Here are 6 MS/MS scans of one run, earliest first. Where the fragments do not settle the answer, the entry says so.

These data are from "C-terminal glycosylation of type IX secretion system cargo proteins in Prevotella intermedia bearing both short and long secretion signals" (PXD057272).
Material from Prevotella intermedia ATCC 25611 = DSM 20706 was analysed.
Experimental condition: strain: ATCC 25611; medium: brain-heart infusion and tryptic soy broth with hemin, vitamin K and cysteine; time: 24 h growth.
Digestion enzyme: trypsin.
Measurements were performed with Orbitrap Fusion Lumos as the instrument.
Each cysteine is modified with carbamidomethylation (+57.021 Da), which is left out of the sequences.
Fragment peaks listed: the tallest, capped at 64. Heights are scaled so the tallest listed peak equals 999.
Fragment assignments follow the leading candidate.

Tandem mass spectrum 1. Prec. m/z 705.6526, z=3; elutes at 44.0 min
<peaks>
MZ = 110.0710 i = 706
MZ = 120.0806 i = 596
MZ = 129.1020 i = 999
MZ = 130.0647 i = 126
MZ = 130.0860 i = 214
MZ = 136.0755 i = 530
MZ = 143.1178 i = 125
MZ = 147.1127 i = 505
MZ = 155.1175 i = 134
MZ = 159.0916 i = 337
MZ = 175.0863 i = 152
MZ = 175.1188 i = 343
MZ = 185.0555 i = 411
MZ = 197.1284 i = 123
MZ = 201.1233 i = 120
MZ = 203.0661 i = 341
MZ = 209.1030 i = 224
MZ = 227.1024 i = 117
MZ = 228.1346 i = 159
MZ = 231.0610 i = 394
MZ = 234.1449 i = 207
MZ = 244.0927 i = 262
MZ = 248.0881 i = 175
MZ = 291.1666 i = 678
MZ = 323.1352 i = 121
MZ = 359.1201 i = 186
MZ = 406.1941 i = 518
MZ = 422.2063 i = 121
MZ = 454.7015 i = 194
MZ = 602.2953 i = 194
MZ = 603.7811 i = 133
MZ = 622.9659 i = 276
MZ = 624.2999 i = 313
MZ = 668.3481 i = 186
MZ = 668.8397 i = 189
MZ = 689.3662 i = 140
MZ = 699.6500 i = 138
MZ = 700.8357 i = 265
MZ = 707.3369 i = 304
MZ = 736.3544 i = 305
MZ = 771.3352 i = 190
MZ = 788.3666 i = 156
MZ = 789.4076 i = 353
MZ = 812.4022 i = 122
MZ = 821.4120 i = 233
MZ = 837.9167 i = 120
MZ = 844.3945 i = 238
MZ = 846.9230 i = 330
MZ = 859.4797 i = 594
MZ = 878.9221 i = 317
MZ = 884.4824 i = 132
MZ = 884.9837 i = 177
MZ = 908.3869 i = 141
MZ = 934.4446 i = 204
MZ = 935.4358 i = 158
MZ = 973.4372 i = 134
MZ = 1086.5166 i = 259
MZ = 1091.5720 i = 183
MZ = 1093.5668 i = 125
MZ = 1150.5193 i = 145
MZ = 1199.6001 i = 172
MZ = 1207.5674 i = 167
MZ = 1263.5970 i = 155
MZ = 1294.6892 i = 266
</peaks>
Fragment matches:
y1	147.1127
y2	234.1449
y3	291.1666
y4	406.1941
y6	624.2999
y7	771.3352
y8	908.3869
y8^2	454.7015
y10	1150.5193
y11	1263.5970
y12^2	700.8357
y13^2	736.3544
y15^2	821.4120
y16^2	878.9221
b2	231.0610
b3	359.1201
b11	1207.5674
y1-H2O	129.1020
y1-NH3	130.0860
y7-CH4SO	707.3369
y8-CH4SO	844.3945
y9-CH4SO	973.4372
y10-CH4SO	1086.5166
y11-CH4SO	1199.6001
y12-CH4SO^2	668.8397
y15-CH4SO^2	789.4076
y15-H2O^2	812.4022
y16-CH4SO^2	846.9230
y17-NH3^2	934.4446
a2	203.0661
p-H2O^3	699.6500
int AH	209.1030
int DQ	244.0927
H immonium	110.0710
F immonium	120.0806
What it could be: {"DDQDGLAHLLEHM(+15.99)AFN(+0.98)GSK": 0.99}
Backbone bonds with an ion: 14 of 18; Neutral mass: 2113.936 Da

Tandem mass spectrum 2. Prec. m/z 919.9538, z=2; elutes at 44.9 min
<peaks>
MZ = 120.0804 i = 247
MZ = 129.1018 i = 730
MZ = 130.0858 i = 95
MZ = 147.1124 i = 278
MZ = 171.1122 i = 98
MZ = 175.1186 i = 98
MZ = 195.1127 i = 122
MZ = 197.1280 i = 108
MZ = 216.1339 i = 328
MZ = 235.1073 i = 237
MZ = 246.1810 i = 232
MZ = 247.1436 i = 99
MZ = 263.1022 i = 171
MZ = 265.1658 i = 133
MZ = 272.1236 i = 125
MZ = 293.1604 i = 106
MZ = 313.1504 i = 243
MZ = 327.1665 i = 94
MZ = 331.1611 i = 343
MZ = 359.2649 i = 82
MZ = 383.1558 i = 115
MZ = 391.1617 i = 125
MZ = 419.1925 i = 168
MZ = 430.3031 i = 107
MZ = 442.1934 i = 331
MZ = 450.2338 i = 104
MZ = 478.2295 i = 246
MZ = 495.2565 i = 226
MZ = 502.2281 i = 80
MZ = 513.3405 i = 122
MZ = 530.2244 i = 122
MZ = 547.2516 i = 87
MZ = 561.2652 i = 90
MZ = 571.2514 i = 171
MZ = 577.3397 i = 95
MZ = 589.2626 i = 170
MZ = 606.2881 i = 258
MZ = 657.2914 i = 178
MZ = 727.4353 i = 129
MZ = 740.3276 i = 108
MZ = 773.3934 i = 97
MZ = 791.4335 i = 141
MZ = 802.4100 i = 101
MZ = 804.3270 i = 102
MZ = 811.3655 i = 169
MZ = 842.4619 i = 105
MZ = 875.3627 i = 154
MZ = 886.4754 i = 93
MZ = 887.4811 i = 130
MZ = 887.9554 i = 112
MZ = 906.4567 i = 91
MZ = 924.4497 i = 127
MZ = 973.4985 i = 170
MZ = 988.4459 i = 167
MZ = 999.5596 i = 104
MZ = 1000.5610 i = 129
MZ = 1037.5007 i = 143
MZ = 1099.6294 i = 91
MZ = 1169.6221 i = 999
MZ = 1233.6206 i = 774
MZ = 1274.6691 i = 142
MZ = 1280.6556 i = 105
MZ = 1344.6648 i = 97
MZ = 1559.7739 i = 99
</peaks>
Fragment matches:
y1	147.1124
y2	246.1810
y3	359.2649
y4	430.3031
y5	577.3397
y7	791.4335
y8	906.4567
y9	1037.5007
y11	1233.6206
b2	216.1339
b3	331.1611
b4	478.2295
b5	606.2881
b7	802.4100
y1-H2O	129.1018
y1-NH3	130.0858
y5-CH4SO	513.3405
y7-CH4SO	727.4353
y8-CH4SO	842.4619
y9-CH4SO	973.4985
y11-CH4SO	1169.6221
y12-NH3	1344.6648
y14-CH4SO	1559.7739
b3-H2O	313.1504
b5-NH3	589.2626
a4	450.2338
p-CH4SO^2	887.9554
int DFQ	391.1617
int PVMDE(+14.02)A	657.2914
F immonium	120.0804
What it could be: {"SKDFQPVMDE(+14.02)AM(+15.99)ALVK": 0.90}
Backbone bonds with an ion: 12 of 15; Neutral mass: 1837.893 Da

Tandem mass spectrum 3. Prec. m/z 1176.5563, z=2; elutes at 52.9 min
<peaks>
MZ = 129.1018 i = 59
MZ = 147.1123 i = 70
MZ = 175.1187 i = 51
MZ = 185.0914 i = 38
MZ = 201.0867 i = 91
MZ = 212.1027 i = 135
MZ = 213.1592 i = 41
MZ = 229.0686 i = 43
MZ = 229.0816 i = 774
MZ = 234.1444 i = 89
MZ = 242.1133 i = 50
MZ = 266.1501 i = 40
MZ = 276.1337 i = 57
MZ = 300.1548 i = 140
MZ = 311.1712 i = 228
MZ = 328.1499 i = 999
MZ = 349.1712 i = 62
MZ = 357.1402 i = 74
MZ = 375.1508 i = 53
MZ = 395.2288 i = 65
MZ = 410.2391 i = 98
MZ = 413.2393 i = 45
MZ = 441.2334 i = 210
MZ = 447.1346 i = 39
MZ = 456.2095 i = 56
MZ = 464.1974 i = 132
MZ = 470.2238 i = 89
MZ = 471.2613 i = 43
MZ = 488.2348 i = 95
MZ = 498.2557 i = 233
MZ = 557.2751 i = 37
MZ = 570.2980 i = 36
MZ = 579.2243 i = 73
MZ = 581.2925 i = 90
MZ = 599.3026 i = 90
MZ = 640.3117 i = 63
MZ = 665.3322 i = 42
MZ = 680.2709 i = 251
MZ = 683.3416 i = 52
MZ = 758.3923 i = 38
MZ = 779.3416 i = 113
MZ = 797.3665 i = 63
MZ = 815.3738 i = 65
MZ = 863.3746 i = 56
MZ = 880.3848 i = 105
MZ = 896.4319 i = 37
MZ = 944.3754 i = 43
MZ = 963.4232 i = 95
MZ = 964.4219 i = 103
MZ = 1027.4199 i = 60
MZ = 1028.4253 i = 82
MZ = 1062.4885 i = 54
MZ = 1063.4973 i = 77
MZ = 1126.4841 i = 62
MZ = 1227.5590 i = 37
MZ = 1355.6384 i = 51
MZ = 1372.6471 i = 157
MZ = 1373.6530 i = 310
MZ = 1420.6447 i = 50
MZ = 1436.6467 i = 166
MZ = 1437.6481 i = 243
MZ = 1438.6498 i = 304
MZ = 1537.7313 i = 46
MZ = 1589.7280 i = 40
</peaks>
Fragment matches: none
What it could be: no peptide assigned
Neutral mass: 2351.098 Da

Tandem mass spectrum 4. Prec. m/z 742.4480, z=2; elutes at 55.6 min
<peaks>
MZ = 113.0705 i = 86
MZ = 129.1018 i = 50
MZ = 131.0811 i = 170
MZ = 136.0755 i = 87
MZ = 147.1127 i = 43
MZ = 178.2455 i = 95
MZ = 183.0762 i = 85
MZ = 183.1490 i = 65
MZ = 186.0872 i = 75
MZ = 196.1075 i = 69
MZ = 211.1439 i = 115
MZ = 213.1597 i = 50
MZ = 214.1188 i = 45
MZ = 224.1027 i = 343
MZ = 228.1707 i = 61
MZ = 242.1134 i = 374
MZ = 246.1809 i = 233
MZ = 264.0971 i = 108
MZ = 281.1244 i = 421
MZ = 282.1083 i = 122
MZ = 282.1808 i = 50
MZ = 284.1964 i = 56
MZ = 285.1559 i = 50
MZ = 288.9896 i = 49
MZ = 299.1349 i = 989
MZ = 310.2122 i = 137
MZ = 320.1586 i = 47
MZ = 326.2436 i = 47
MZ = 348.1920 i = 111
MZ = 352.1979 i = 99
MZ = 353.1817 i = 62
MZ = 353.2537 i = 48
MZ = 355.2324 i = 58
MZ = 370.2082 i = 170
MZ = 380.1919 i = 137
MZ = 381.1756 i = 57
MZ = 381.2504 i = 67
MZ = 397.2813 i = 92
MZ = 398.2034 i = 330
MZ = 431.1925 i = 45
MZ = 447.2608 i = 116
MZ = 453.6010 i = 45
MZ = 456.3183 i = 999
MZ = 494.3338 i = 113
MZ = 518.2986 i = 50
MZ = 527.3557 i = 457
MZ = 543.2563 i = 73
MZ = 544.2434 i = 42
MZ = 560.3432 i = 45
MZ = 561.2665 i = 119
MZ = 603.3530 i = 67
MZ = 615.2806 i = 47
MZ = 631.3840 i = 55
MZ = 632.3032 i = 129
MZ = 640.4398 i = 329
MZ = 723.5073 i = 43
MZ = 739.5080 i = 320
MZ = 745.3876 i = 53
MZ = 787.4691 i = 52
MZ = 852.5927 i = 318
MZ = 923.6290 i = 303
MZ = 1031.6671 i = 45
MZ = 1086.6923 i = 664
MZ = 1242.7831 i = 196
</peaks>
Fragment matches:
y1	147.1127
y2	246.1809
y4	456.3183
y5	527.3557
y6	640.4398
y7	739.5080
y8	852.5927
y9	923.6290
y10	1086.6923
y12	1242.7831
b2	242.1134
b3	299.1349
b4	398.2034
b5	561.2665
b6	632.3032
b7	745.3876
y1-H2O	129.1018
y2-H2O	228.1707
b2-H2O	224.1027
b3-H2O	281.1244
b3-NH3	282.1083
b4-H2O	380.1919
b4-NH3	381.1756
b5-H2O	543.2563
b5-NH3	544.2434
b6-NH3	615.2806
a2	214.1188
a4	370.2082
int PI-CO	183.1490
int QG	186.0872
int PI	211.1439
int LV	213.1597
int IAP	282.1808
int ALV	284.1964
int QGV	285.1559
int PIV	310.2122
int GVY	320.1586
int LVI	326.2436
int YAL	348.1920
int VIAP	381.2504
int ALVI	397.2813
int VYAL	447.2608
Y immonium	136.0755
What it could be: {"(+42.01)-AQGVYALVIAPIVK": 0.40}
Neutral mass: 1482.881 Da

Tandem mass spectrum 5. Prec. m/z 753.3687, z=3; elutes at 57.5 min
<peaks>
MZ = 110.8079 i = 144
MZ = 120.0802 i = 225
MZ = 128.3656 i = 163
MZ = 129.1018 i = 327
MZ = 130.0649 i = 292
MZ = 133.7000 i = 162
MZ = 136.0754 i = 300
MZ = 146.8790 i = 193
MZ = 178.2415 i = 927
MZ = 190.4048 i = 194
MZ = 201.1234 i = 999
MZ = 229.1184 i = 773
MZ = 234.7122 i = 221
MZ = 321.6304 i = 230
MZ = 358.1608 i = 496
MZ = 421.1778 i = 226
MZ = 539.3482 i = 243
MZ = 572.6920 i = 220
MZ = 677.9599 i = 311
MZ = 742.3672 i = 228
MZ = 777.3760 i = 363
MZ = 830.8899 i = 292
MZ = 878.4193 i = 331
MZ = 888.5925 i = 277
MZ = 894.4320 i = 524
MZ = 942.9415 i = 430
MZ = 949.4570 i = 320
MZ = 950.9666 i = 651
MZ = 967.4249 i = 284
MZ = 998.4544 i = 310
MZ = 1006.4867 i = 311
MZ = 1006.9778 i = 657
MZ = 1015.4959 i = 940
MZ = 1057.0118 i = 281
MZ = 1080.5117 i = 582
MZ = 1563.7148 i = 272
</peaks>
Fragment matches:
y7	777.3760
y15^2	894.4320
y16^2	950.9666
y17^2	1015.4959
b2	229.1184
b3	358.1608
y1-H2O	129.1018
y17-H2O^2	1006.4867
y17-NH3^2	1006.9778
a2	201.1234
F immonium	120.0802
Y immonium	136.0754
What it could be: {"VEEIIENVIYQIPAEFADK with a calcium ion in place of two protons (+37.947 Da) (unlocalised)": 0.40}
Neutral mass: 2257.084 Da

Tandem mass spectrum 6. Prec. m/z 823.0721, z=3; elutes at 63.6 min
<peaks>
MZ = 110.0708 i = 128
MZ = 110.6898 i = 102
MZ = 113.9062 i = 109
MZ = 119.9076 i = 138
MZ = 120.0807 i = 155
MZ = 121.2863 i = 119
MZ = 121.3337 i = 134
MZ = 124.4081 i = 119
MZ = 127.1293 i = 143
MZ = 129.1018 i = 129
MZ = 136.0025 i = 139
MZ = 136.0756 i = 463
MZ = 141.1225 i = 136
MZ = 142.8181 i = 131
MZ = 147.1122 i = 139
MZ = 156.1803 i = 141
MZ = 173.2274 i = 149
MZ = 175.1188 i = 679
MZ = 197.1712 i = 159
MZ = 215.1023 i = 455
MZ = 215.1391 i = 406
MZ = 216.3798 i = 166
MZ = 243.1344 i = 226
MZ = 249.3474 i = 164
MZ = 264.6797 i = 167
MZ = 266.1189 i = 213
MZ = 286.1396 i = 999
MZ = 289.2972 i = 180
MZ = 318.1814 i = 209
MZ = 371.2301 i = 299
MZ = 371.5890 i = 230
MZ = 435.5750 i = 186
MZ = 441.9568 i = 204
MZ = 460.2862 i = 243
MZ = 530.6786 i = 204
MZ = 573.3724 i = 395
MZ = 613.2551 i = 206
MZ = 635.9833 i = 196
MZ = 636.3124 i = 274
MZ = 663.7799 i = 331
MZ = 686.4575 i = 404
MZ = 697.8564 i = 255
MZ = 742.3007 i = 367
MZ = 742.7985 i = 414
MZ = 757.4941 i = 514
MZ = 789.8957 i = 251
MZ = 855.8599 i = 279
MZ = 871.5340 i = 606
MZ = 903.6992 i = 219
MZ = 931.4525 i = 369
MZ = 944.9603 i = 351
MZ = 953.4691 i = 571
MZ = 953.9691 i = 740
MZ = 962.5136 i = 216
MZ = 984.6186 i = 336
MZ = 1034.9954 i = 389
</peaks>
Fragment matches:
y1	175.1188
y4	460.2862
y5	573.3724
y6	686.4575
y7	757.4941
y8	871.5340
y9	984.6186
y12^2	697.8564
y17^2	953.4691
y18^2	1034.9954
b2	215.1023
b3	286.1396
y17-NH3^2	944.9603
int LT	215.1391
int EL	243.1344
Y immonium	136.0756
y17^2 isotope	953.9691
What it could be: {"VDALYPADIDNEELNALLTAIR + a calcium ion in place of two protons (+37.947 Da) (site open)": 0.90}
Neutral mass: 2466.194 Da